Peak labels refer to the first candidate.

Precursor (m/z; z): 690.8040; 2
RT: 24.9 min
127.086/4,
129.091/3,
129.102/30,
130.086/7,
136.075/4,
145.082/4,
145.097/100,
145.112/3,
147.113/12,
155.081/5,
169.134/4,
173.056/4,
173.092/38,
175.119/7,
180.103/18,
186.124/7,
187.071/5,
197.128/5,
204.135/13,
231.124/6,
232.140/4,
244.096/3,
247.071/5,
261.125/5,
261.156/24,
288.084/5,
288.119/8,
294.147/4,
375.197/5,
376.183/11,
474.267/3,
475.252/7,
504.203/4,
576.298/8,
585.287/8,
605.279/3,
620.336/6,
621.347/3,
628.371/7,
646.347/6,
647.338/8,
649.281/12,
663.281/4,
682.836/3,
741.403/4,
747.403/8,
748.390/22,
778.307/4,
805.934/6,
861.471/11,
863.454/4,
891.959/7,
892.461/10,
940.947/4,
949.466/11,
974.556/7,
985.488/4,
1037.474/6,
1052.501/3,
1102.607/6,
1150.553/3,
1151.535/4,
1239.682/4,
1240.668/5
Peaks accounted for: 129.102: y1-H2O, 130.086: y1-NH3, 147.113: y1, 197.128: b2-CH4SO, 261.125: b2, 294.147: y2, 504.203: b4, 585.287: y5-CH4SO, 649.281: y5
Assignment: LM(+15.99)ENIDPEEM(+15.99)K
Posterior probability: 0.90
Alternatives: -
Elemental formula: C56H93N13O23S2; Explained intensity: 15%; Backbone bonds with an ion: 5 of 10; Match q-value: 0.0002; Observed mass: 1379.593 Da; Residues whose order the peaks leave open: L1-M2, E3-N4, I5-D6, P7-E9
Likely interfering peptide: TADGDEGGKHQLITATVNGGK (3+, m/z 690.35): 173.092: b2, 204.135: y2, 261.156: y3, 288.119: b3, 375.197: y4, 474.267: y5, 646.347: y7

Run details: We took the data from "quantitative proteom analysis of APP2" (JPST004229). In terms of species, the sample is from Arabidopsis thaliana. The study examines how Rubisco large subunit (RbcL) in Arabidopsis is processed at its N-terminus by chloroplast aminopeptidases (MetAP1C, AMPP2) and the acetyltransferase GNAT7. It asks how disrupting this pathway affects Rubisco assembly, stimulation and stability. This dataset is a quantitative proteome analysis related to AMPP2. Proteins were proteolysed with trypsin. MS2 spectra: HCD, acquired on Orbitrap Exploris 480.